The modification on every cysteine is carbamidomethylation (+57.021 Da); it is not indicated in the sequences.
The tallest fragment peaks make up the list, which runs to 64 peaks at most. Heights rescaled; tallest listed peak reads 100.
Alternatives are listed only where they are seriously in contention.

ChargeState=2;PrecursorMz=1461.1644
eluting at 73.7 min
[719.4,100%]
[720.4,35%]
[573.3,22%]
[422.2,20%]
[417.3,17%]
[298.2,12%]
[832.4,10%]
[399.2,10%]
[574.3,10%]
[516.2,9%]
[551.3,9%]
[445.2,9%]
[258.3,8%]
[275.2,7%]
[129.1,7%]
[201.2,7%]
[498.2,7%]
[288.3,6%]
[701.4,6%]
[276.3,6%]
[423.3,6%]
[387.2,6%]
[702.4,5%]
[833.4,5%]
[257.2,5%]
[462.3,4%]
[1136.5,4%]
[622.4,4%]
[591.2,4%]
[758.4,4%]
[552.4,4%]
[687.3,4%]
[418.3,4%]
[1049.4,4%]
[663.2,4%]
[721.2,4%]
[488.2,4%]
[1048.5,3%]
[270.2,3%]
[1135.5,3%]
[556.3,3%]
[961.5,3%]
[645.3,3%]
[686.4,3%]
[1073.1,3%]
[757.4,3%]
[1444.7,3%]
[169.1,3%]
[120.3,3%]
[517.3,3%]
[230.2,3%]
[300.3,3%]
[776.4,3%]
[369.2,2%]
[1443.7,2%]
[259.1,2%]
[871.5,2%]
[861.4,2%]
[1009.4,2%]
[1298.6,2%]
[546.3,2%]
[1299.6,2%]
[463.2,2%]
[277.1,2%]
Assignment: ESAEVFDTKGEESDVYSSEIPAEFQK (0.99)
Modified residues: none; Elemental formula: C127H189N29O50; Calculated mass: 2920.3138 Da; Precursor mass error: +0.2 ppm; Intensity explained: 67%; Neutral mass: 2920.314 Da; Order not fixed by the main ion series: E1-A3, D7-V15, Q25-K26
Fragment assignments: 129.1: y1-H2O | 257.2: y2-H2O | 258.3: y2-NH3 | 270.2: b3-H2O | 275.2: y2 | 288.3: b3 | 399.2: b4-H2O | 417.3: b4 | 418.3: b4 M+1 | 422.2: y3 | 423.3: y3 M+1 | 488.2: a5 | 498.2: b5-H2O | 516.2: b5 | 517.3: b5 M+1 | 551.3: y4 | 552.4: y4 M+1 | 622.4: y5 | 645.3: b6-H2O | 663.2: b6 | 701.4: y6-H2O | 719.4: y6 | 720.4: y6 M+1 | 832.4: y7 | 833.4: y7 M+1 | 861.4: b8-H2O | 961.5: y8 | 1048.5: y9 | 1135.5: y10 | 1298.6: y11 | 1299.6: y11 M+1

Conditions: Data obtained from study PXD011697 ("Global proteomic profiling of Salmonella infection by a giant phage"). Sampled organism(s): Salmonella phage SPN3US. Conditions of this sample: material: cells; medium: M9CA medium with glucose. The peptides result from digestion with trypsin. The peptides were measured on Orbitrap Fusion Lumos. MS2 resolution: low (0.5 m/z tolerance).